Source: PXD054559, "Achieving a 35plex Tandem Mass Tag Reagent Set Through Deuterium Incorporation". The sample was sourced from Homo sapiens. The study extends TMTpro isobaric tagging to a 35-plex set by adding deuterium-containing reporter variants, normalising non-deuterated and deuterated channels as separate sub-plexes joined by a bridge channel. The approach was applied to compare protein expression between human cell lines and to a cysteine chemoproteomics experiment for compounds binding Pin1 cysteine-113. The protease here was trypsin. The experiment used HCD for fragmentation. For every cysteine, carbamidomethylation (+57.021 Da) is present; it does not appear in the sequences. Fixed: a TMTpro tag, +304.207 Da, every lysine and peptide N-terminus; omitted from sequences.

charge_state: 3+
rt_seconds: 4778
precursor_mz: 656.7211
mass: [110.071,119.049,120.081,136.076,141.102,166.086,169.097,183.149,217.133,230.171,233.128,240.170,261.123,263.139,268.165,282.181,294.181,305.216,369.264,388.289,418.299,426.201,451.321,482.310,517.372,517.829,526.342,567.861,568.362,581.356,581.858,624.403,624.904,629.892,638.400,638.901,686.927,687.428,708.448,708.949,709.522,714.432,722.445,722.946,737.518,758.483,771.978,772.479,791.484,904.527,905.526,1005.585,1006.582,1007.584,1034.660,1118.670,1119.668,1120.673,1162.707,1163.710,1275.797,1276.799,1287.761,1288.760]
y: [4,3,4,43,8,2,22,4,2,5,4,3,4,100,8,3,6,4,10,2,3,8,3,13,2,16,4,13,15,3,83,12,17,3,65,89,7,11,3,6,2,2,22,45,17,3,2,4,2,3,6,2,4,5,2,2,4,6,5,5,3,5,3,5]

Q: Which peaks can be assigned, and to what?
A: Imm-F at 120.081 | Imm-Y at 136.076 | int(PA-CO) at 141.102 | y1 at 166.086 | int(PA) at 169.097 | int(YP-CO) at 233.128 | int(YP) at 261.123 | y2 at 263.139 | int(PAV) at 268.165 | int(LPA) at 282.181 | tag ion at 305.216 | b1^2+ at 369.264 | y3 at 426.201 | b3^2+ at 482.310 | b4^2+ at 517.829 | b5^2+ at 581.858 | b6-NH3^2+ at 629.892 | b6^2+ at 638.400 | b6^2+ isotope at 638.901 | b7^2+ at 686.927 | a1 at 709.522 | b8^2+ at 722.445 | b1 at 737.518 | b9^2+ at 771.978 | b4 at 1034.660 | b5 at 1162.707 | b5 isotope at 1163.710 | b6 at 1275.797

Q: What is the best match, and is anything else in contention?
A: KPEAQLPAVYPF
Confidence: confident

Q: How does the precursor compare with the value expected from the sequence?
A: Referenced to the computed m/z of 656.7199, the error is +1.9 ppm.

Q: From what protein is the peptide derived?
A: Ras GTPase-activating-like protein IQGAP2 (IQGAP2, Q13576), residues 328 to 339.

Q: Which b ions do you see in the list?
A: b1, b3, b4, b5, b6, b7, b8 and b9.